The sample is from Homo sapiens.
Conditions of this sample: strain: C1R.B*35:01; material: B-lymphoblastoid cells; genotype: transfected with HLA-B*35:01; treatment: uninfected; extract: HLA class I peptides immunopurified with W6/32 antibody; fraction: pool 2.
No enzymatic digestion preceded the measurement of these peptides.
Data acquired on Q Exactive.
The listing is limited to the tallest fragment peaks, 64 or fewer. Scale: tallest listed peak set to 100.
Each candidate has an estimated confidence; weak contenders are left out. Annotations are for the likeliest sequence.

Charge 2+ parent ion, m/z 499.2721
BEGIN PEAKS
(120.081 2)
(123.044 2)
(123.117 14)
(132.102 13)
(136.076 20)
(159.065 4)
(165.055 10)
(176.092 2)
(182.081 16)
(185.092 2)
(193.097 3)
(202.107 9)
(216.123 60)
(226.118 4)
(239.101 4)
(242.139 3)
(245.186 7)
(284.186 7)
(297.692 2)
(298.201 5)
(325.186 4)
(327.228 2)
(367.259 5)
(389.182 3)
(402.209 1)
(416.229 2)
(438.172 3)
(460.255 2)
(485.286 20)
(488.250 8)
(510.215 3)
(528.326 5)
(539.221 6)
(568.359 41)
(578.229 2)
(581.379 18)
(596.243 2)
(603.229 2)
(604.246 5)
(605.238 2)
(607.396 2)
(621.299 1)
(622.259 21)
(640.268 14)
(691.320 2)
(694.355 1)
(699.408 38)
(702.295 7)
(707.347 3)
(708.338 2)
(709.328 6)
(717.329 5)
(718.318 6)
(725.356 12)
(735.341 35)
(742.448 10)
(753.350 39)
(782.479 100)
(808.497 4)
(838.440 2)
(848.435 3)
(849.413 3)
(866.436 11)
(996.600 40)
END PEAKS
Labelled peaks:
  132.102 y1 +L
  245.186 y2 +L
  438.172 b4
  539.221 b5 +T
  640.268 b6 +T
  753.350 b7 +L
  866.436 b8 +L
  622.259 b6-18
  735.341 b7-18
  849.413 b8-17
  725.356 a7
  838.440 a8
Possible sequences:
#1 NADHTTLLL - medium, 80%
#2 HENASTLIL - very low, 20%
More than one sequence is compatible with the scan.